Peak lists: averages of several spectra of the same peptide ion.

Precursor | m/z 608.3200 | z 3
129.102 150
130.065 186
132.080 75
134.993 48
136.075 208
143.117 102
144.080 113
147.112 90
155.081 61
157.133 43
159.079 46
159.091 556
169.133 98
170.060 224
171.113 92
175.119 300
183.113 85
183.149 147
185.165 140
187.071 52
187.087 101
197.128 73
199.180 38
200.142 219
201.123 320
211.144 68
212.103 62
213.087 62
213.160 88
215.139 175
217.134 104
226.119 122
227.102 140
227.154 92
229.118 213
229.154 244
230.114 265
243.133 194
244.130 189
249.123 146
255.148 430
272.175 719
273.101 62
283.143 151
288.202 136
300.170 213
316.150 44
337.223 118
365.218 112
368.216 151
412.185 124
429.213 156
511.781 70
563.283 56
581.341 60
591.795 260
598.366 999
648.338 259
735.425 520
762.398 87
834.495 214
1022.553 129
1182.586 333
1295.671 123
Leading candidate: WLEVLGCGMVHPNVLR
Assignment confidence: 0.99
Modifications: none
Formula: C82H131N23O20S2
Theoretical neutral mass: 1821.9382 Da
Share of listed intensity explained: 60%
Bond coverage: 11 of 15
Protein match: Phenylalanine--tRNA ligase alpha subunit (pheS, P08312)
Order not shown by the fragments: W1-L2, G8-M9, P12-V14
Marked peaks:
- int. LG-CO, 143.117
- immonium W, 159.091
- int. LG, 171.113
- y1, 175.119
- int. VL-CO, 185.165
- int. EV-CO, 201.123
- int. PN, 212.103
- int. VL, 213.160
- int. LE-CO, 215.139
- int. EV, 229.118
- int. LE, 243.133
- a2, 272.175
- y2, 288.202
- b2, 300.170
- y6^2, 368.216
- b3, 429.213
- y9^2, 511.781
- y10^2, 563.283
- y5-NH3, 581.341
- y11^2, 591.795
- y5, 598.366
- y12^2, 648.338
- y6, 735.425
- y14^2, 762.398
- y7, 834.495
- y9, 1022.553
- y11, 1182.586
- y12, 1295.671

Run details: The sample originates from Escherichia coli. The technique used to fragment the peptides was HCD.